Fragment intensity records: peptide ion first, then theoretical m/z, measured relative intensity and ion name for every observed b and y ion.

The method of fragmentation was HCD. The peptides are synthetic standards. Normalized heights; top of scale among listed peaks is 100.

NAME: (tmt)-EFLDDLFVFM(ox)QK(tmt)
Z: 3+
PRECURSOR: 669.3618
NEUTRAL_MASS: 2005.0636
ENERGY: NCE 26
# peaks
252.671 / 2 = y2(2+)
326.189 / 33 = y3(2+)
359.213 / 2 = b1
376.276 / 47 = y1
399.723 / 63 = y4(2+)
449.257 / 16 = y5(2+)
504.334 / 76 = y2
506.281 / 2 = b2
522.791 / 9 = y6(2+)
619.365 / 4 = b3
651.370 / 57 = y3
798.438 / 80 = y4
849.419 / 49 = b5
897.507 / 21 = y5
962.503 / 100 = b6
1044.575 / 4 = y6
1109.572 / 85 = b7
1208.640 / 48 = b8
1355.708 / 7 = b9

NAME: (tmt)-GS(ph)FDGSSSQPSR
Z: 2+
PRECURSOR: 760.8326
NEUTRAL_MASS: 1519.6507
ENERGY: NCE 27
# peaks
175.119 / 14 = y1
287.192 / 6 = b1
359.204 / 48 = y3
454.190 / 29 = b2
487.262 / 8 = y4
574.294 / 6 = y5
601.258 / 3 = b3
661.326 / 6 = y6
716.285 / 86 = b4
748.358 / 8 = y7
773.307 / 5 = b5
805.380 / 100 = y8
920.407 / 11 = y9
1067.475 / 28 = y10
1162.462 / 9 = b9

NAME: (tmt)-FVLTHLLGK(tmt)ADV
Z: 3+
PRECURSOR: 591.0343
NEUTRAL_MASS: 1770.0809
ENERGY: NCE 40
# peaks
377.239 / 15 = b1
414.252 / 40 = b5(2+)
470.795 / 7 = b6(2+)
476.307 / 33 = b2
541.332 / 2 = y8(2+)
555.847 / 1 = b8(2+)
589.391 / 45 = b3
661.408 / 5 = y4
690.439 / 100 = b4
718.430 / 49 = y5
827.498 / 15 = b5
831.514 / 46 = y6
944.598 / 16 = y7
1081.657 / 1 = y8

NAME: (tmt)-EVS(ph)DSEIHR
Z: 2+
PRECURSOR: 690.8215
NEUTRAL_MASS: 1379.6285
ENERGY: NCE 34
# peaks
175.119 / 100 = y1
312.178 / 17 = y2
359.213 / 38 = b1
425.262 / 28 = y3
458.281 / 16 = b2
641.337 / 61 = y5
756.363 / 10 = y6

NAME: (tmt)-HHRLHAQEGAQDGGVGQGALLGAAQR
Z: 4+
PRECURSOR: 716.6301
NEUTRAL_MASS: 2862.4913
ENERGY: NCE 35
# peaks
175.119 / 20 = y1
303.178 / 7 = y2
367.229 / 7 = b1
374.215 / 8 = y3
432.569 / 3 = b9(3+)
445.252 / 12 = y4
455.770 / 3 = b5(2+)
456.248 / 5 = b10(3+)
491.288 / 5 = b6(2+)
498.934 / 7 = b11(3+)
502.273 / 82 = y5
537.276 / 8 = b12(3+)
555.318 / 12 = b7(2+)
556.284 / 12 = b13(3+)
575.291 / 15 = b14(3+)
615.357 / 48 = y6
619.839 / 10 = b8(2+)
627.321 / 5 = b16(3+)
648.350 / 13 = b9(2+)
670.007 / 7 = b17(3+)
683.868 / 22 = b10(2+)
689.014 / 32 = b18(3+)
728.441 / 33 = y7
747.897 / 33 = b11(2+)
799.478 / 10 = y8
805.411 / 43 = b12(2+)
833.922 / 17 = b13(2+)
856.500 / 45 = y9
862.432 / 100 = b14(2+)
911.967 / 25 = b15(2+)
940.477 / 20 = b16(2+)
984.559 / 8 = y10
1033.017 / 13 = b18(2+)
1041.580 / 30 = y11
1068.536 / 13 = b19(2+)
1125.078 / 5 = b20(2+)

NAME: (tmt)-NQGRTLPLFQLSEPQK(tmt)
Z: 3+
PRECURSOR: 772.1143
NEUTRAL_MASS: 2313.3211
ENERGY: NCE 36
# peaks
301.197 / 22 = y3(2+)
343.201 / 3 = b4(2+)
344.213 / 5 = b1
376.276 / 30 = y1
393.725 / 3 = b5(2+)
450.267 / 5 = b6(2+)
472.272 / 2 = b2
498.793 / 7 = b7(2+)
504.334 / 12 = y2
555.335 / 15 = b8(2+)
601.387 / 100 = y3
628.869 / 20 = b9(2+)
685.394 / 2 = b4
692.899 / 63 = b10(2+)
730.430 / 13 = y4
749.441 / 23 = b11(2+)
786.442 / 2 = b5
792.957 / 20 = b12(2+)
817.462 / 37 = y5
857.478 / 25 = b13(2+)
899.526 / 7 = b6
930.546 / 15 = y6
970.034 / 2 = b15(2+)
986.065 / 2 = y15(2+)
1058.604 / 5 = y7
1109.663 / 5 = b8
1205.673 / 3 = y8
1256.731 / 7 = b9
1384.790 / 5 = b10
1415.810 / 2 = y10
1713.948 / 3 = b13

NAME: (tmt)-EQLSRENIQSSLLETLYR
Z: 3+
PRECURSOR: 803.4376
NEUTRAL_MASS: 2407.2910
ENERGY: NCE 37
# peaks
175.119 / 100 = y1
338.182 / 14 = y2
359.213 / 34 = b1
422.248 / 18 = b5(2+)
451.266 / 9 = y3
486.769 / 9 = b6(2+)
487.271 / 29 = b2
543.791 / 40 = b7(2+)
552.314 / 67 = y4
600.355 / 38 = b3
664.362 / 32 = b9(2+)
681.357 / 27 = y5
687.387 / 22 = b4
707.878 / 37 = b10(2+)
751.394 / 63 = b11(2+)
783.412 / 13 = y13(2+)
794.441 / 55 = y6
807.936 / 80 = b12(2+)
864.478 / 47 = b13(2+)
907.525 / 18 = y7
928.999 / 77 = b14(2+)
961.521 / 13 = y16(2+)
979.523 / 30 = b15(2+)
994.557 / 26 = y8
1025.550 / 32 = y17(2+)
1081.589 / 57 = y9
1117.597 / 24 = b17(2+)
1209.647 / 36 = y10
1322.731 / 9 = y11
1436.774 / 8 = y12

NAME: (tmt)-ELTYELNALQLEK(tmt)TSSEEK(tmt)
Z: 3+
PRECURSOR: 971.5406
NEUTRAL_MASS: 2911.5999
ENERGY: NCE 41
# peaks
359.213 / 97 = b1
376.276 / 51 = y1
472.297 / 60 = b2
505.318 / 20 = y2
573.345 / 61 = b3
633.869 / 12 = y7(2+)
634.361 / 18 = y3
698.390 / 6 = y8(2+)
721.393 / 18 = y4
736.408 / 38 = b4
754.932 / 7 = y9(2+)
808.425 / 23 = y5
818.962 / 10 = y10(2+)
865.450 / 100 = b5
875.504 / 8 = y11(2+)
909.473 / 32 = y6
978.535 / 25 = b6
1092.578 / 27 = b7
1163.615 / 22 = b8
1276.699 / 9 = b9

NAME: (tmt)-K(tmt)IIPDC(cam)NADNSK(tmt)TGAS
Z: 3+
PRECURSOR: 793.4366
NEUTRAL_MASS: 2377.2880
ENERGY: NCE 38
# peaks
177.087 / 2 = y2
294.218 / 38 = b1(2+)
350.760 / 95 = b2(2+)
407.302 / 100 = b3(2+)
455.828 / 1 = b4(2+)
513.342 / 59 = b5(2+)
587.428 / 26 = b1
593.357 / 11 = b6(2+)
650.378 / 19 = b7(2+)
685.897 / 7 = b8(2+)
692.414 / 9 = y5
700.512 / 24 = b2
743.410 / 13 = b9(2+)
779.446 / 11 = y6
800.432 / 2 = b10(2+)
813.596 / 25 = b3
843.948 / 3 = b11(2+)
893.489 / 15 = y7
1008.516 / 11 = y8
1025.676 / 5 = b5
1079.553 / 5 = y9
1193.596 / 3 = y10
1299.750 / 2 = b7
1353.627 / 3 = y11
1468.654 / 1 = y12
1485.814 / 1 = b9
1565.706 / 5 = y13

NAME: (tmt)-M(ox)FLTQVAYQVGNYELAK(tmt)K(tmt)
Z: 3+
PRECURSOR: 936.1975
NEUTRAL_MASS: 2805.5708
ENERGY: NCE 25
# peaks
376.276 / 67 = y1
690.916 / 33 = y8(2+)
740.450 / 33 = y9(2+)
886.011 / 33 = y11(2+)
921.530 / 100 = y12(2+)
1036.570 / 33 = b7
1085.617 / 33 = y15(2+)
1215.693 / 67 = y17(2+)
1216.158 / 67 = b17(2+)
1380.825 / 33 = y8

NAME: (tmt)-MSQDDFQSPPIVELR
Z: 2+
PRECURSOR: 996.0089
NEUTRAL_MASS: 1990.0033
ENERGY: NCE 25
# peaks
175.119 / 28 = y1
288.203 / 50 = y2
361.211 / 34 = b1
417.246 / 13 = y3
448.243 / 12 = b2
516.314 / 13 = y4
576.301 / 13 = b3
593.335 / 2 = y10(2+)
691.328 / 73 = b4
726.451 / 8 = y6
806.355 / 100 = b5
823.504 / 67 = y7
910.536 / 32 = y8
953.424 / 16 = b6
1038.594 / 14 = y9
1081.482 / 33 = b7
1168.514 / 70 = b8
1185.663 / 84 = y10
1300.690 / 52 = y11
1415.717 / 11 = y12
1475.704 / 10 = b11
1543.775 / 6 = y13
1574.772 / 8 = b12
1630.807 / 20 = y14
1703.815 / 17 = b13

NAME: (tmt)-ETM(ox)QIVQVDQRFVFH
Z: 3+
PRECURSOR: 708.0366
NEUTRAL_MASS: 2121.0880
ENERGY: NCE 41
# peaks
156.077 / 100 = y1
303.145 / 18 = y2
359.213 / 17 = b1
402.214 / 6 = y3
417.224 / 3 = y6(2+)
460.260 / 32 = b2
549.282 / 3 = y4
607.296 / 33 = b3
705.383 / 3 = y5
735.354 / 35 = b4
787.414 / 2 = b11(2+)
833.442 / 24 = y6
848.439 / 10 = b5
910.482 / 4 = b13(2+)
947.507 / 3 = b6
948.469 / 8 = y7
1047.537 / 7 = y8
1175.596 / 7 = y9
1274.664 / 6 = y10

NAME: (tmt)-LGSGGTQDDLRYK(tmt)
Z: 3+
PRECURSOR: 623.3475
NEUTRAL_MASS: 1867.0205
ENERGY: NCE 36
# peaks
343.254 / 11 = b1
348.224 / 2 = y3(2+)
376.276 / 12 = y1
400.276 / 4 = b2
404.766 / 100 = y4(2+)
462.279 / 19 = y5(2+)
487.308 / 4 = b3
539.339 / 23 = y2
544.329 / 5 = b4
601.351 / 7 = b5
662.857 / 2 = y9(2+)
665.352 / 3 = b11(2+)
691.367 / 3 = y10(2+)
702.398 / 6 = b6
734.883 / 3 = y11(2+)
763.394 / 14 = y12(2+)
808.524 / 4 = y4
830.457 / 3 = b7
923.551 / 2 = y5
945.484 / 12 = b8
1060.511 / 35 = b9
1173.595 / 1 = b10

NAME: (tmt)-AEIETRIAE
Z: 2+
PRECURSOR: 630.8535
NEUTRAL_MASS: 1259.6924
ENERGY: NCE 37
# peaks
148.060 / 2 = y1
219.098 / 2 = y2
301.207 / 25 = b1
332.182 / 2 = y3
430.250 / 57 = b2
465.266 / 54 = b6(2+)
488.283 / 6 = y4
543.334 / 45 = b3
589.330 / 86 = y5
672.377 / 100 = b4
718.373 / 14 = y6
773.424 / 13 = b5
831.457 / 22 = y7
960.500 / 16 = y8